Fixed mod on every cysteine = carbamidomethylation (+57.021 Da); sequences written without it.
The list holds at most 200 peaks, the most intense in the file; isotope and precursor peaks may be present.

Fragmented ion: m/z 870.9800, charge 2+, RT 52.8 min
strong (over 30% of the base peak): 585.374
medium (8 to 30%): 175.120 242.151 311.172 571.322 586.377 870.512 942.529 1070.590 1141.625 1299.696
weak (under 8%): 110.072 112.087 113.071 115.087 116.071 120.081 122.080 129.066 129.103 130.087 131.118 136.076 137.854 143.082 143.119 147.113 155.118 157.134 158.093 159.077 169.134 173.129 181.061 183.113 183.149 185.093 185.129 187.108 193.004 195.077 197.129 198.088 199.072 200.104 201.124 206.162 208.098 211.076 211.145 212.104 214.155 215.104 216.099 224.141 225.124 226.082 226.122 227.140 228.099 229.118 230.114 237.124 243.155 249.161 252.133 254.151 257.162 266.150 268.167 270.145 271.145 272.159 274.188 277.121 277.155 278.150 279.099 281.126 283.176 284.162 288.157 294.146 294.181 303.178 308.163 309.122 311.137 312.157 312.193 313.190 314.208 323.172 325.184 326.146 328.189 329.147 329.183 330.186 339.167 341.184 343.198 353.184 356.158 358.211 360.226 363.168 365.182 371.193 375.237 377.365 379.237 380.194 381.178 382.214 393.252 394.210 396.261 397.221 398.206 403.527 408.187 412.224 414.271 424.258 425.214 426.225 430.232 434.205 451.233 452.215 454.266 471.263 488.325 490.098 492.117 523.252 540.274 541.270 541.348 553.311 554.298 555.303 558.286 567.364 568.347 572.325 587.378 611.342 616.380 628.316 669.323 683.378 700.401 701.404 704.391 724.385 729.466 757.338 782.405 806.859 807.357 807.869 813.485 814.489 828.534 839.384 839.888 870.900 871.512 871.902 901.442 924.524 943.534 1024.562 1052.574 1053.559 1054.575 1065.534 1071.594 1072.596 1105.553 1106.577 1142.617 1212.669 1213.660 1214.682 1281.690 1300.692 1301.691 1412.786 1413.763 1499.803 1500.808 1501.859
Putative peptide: LQSLSAAQELDPLTVR 99%
Modified residues: none
Molecular formula: C75H129N21O26
Explained intensity: 69%
Protein: Adenylyltransferase and sulfurtransferase MOCS3 (MOCS3, O95396)
Protein positions: 425-440
Neutral mass: 1739.945 Da
Residues the ladder does not order: L1-Q2
Labelled peaks: 112.087 -> immonium R-NH3; 115.087 -> internal AA-CO; 143.082 -> internal AA; 158.093 -> y1-NH3; 159.077 -> internal SA; 173.129 -> internal SL-CO; 175.120 -> y1; 183.113 -> internal SL-H2O; 183.149 -> internal PL-CO; 198.088 -> internal QS-H2O; 200.104 -> internal AQ; 201.124 -> internal SL; 211.145 -> internal PL; 212.104 -> internal SAA-H2O; 214.155 -> a2; 216.099 -> internal QS; 224.141 -> b2-H2O; 225.124 -> b2-NH3; 229.118 -> internal LD; 230.114 -> internal SAA; 242.151 -> b2; 243.155 -> b2 13C; 257.162 -> y2-NH3; 270.145 -> internal SLS-H2O; 274.188 -> y2; 288.157 -> internal SLS; 294.181 -> internal PLT-H2O; 311.137 -> internal AQE-H2O; 311.172 -> b3-H2O; 312.157 -> b3-NH3; 312.193 -> internal PLT; 314.208 -> internal LTV; 329.147 -> internal AQE; 329.183 -> b3; 330.186 -> b3 13C; 343.198 -> internal LSAA; 353.184 -> internal QEL-H2O; 358.211 -> y3-NH3; 371.193 -> internal QEL; 375.237 -> y3; 424.258 -> b4-H2O; 488.325 -> y4; 567.364 -> y5-H2O; 568.347 -> y5-NH3; 571.322 -> y10^2; 585.374 -> y5; 586.377 -> y5 13C; 587.378 -> y5 13C2; 683.378 -> y6-NH3; 700.401 -> y6; 701.404 -> y6 13C; 782.405 -> b8-NH3; 813.485 -> y7; 814.489 -> y7 13C; 924.524 -> y8-H2O; 942.529 -> y8; 943.534 -> y8 13C; 1052.574 -> y9-H2O; 1053.559 -> y9-NH3; 1070.590 -> y9; 1071.594 -> y9 13C; 1072.596 -> y9 13C2; 1141.625 -> y10; 1212.669 -> y11; 1281.690 -> y12-H2O; 1299.696 -> y12; 1300.692 -> y12 13C; 1301.691 -> y12 13C2; 1412.786 -> y13; 1499.803 -> y14; 1500.808 -> y14 13C

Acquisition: This sample is of Homo sapiens origin. Fragmentation was carried out by HCD.